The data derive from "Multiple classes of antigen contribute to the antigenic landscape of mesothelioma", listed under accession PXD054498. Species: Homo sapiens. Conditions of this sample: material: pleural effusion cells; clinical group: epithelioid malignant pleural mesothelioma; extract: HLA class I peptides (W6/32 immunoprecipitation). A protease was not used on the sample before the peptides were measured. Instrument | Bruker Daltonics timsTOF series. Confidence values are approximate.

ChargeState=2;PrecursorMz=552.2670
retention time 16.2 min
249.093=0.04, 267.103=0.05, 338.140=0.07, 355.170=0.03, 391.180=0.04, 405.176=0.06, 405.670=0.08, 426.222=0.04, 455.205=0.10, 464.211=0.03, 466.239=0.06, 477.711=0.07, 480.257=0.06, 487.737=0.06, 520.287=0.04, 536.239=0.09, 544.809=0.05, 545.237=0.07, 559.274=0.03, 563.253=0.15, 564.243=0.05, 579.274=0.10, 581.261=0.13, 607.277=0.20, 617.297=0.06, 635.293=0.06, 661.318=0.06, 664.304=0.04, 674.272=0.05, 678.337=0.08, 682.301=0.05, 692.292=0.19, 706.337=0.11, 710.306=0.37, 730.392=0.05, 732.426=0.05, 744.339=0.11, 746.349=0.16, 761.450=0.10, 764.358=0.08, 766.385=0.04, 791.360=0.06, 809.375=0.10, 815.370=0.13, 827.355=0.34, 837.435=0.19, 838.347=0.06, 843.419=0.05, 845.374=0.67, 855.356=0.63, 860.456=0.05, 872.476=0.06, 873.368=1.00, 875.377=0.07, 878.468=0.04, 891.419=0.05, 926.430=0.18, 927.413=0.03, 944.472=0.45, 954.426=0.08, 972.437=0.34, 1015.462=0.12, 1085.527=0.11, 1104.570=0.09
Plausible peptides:
#1 EHAKDEYVL: very high
Elemental formula: C49H74N12O17; Theoretical neutral mass: 1102.5295 Da; Precursor error: -9.1 ppm; Explained intensity: 51%; Bonds covered: 8 of 8; Source protein: Junctional adhesion molecule-like (JAML, Q86YT9); Species: Homo sapiens; Precursor neutral mass: 1102.519 Da
What each peak is:
249.093=0.04 [b2-H2O], 267.103=0.05 [b2], 338.140=0.07 [b3], 355.170=0.03 [unknown], 391.180=0.04 [unknown], 405.176=0.06 [unknown], 405.670=0.08 [unknown], 426.222=0.04 [unknown], 455.205=0.10 [unknown], 464.211=0.03 [unknown], 466.239=0.06 [b4], 477.711=0.07 [b8-H2O++], 480.257=0.06 [unknown], 487.737=0.06 [y8++], 520.287=0.04 [unknown], 536.239=0.09 [unknown], 544.809=0.05 [unknown], 545.237=0.07 [unknown], 559.274=0.03 [unknown], 563.253=0.15 [b5-H2O], 564.243=0.05 [b5-NH3], 579.274=0.10 [unknown], 581.261=0.13 [b5], 607.277=0.20 [unknown], 617.297=0.06 [unknown], 635.293=0.06 [unknown], 661.318=0.06 [unknown], 664.304=0.04 [unknown], 674.272=0.05 [unknown], 678.337=0.08 [unknown], 682.301=0.05 [a6], 692.292=0.19 [b6-H2O], 706.337=0.11 [unknown], 710.306=0.37 [b6], 730.392=0.05 [unknown], 732.426=0.05 [unknown], 744.339=0.11 [unknown], 746.349=0.16 [unknown], 761.450=0.10 [unknown], 764.358=0.08 [unknown], 766.385=0.04 [y6], 791.360=0.06 [unknown], 809.375=0.10 [unknown], 815.370=0.13 [unknown], 827.355=0.34 [unknown], 837.435=0.19 [y7], 838.347=0.06 [unknown], 843.419=0.05 [unknown], 845.374=0.67 [a7], 855.356=0.63 [b7-H2O], 860.456=0.05 [unknown], 872.476=0.06 [unknown], 873.368=1.00 [b7], 875.377=0.07 [unknown], 878.468=0.04 [unknown], 891.419=0.05 [unknown], 926.430=0.18 [unknown], 927.413=0.03 [unknown], 944.472=0.45 [unknown], 954.426=0.08 [b8-H2O], 972.437=0.34 [b8], 1015.462=0.12 [unknown], 1085.527=0.11 [unknown], 1104.570=0.09 [unknown]